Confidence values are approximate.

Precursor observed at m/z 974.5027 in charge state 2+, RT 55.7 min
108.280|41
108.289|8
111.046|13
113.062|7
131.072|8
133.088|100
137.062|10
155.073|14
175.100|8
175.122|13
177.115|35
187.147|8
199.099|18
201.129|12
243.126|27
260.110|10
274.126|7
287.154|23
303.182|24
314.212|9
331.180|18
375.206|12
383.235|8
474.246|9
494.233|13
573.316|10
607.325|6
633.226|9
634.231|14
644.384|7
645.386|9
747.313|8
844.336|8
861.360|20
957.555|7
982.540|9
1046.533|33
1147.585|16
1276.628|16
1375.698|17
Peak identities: b2 at 201.129, b3 at 314.212, b4 at 474.246, y4 at 494.233, b5 at 573.316, y5 at 607.325, y9-CH4SO at 982.540, y9 at 1046.533, y10 at 1147.585, y11 at 1276.628, y12 at 1375.698
First choice: SLIC[Carbamidomethyl]VVETPQDVIAM[Oxidation]EK (confidence 90%)
PTMs: carbamidomethylation on C4 and oxidation on M15
Formula: C83H142N20O29S2
Monoisotopic mass: 1946.9693 Da
Matched intensity: 23%
Cleavages seen: 9 of 16
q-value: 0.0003
Protein match: Recombination protein RecR (recR, A0A1D2KF78)
Taxon: Brochothrix thermosphacta
Neutral mass: 1946.991 Da
Stretches of unproven order: S1-L2, P9-V12, A14-K17

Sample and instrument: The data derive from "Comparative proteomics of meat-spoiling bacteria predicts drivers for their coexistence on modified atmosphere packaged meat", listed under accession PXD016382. Sample conditions: material: bacterial cells; medium: meat simulation medium; time: exponential growth phase. Proteolytic enzyme: trypsin. Instrument: Q Exactive HF-X; fragmentation: HCD.